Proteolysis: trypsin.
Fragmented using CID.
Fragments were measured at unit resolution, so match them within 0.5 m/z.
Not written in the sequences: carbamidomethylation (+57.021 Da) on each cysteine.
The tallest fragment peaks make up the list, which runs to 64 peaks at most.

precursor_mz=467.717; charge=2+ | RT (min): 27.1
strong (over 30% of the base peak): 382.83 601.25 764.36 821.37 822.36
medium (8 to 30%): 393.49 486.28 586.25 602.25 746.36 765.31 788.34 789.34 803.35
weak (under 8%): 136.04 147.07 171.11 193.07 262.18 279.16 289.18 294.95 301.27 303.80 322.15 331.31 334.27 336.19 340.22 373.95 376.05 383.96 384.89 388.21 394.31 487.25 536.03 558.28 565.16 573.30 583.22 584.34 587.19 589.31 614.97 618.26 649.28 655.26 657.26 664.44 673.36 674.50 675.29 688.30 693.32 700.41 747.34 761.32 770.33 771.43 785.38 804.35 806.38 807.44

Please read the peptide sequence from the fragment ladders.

Precursor (2+) at m/z 467.717: neutral mass 933.419 Da.

y series (read from the C-terminus; start 19.018, water plus a proton):
y1 147.07: +128.05 = K/Q
y2 262.18: +115.11 = D
y4 486.28: +224.10 = a gap, perhaps H + S
y5 601.25: +114.97 = D
y6 764.36: +163.11 = Y
y7 821.37: +57.01 = G
Spacing between the final y ion and MH+: 113.06 = L/I

b ions: N-terminus first, starting mass one proton (1.007):
b2 171.11: +170.10 = a gap, perhaps A + V, or G + L/I
b3 334.27: +163.16 = Y
b5 586.25: +251.98 = a gap, perhaps D + H
b6 673.36: +87.11 = S
b7 788.34: +114.98 = D
Remainder from the last b ion to MH+ minus water: 128.08 = K/Q

The complement of y 486.28 lies 137.10 from b 586.25: H

IGYDHSDK, calculated mass 933.419 Da, is the peptide that was matched. Note that the steps do not separate L from I or K from Q.

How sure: confident
Matched peaks: immonium Y (136.04), y1+ (147.07), b2+ (171.11), y2+ (262.18), b3+ (334.27), y6++ (382.83), y4+ (486.28), y4+ 13C (487.25), a5+ (558.28), y5-H2O+ (583.22), y5-H2O+ 13C (584.34), b5+ (586.25), b5+ 13C (587.19), y5+ (601.25), y5+ 13C (602.25), b6-H2O+ (655.26), b6+ (673.36), y6-H2O+ (746.36), y6+ (764.36), y6+ 13C (765.31), b7-H2O+ (770.33), b7+ (788.34), b7+ 13C (789.34), y7-H2O+ (803.35), y7+ (821.37), y7+ 13C (822.36)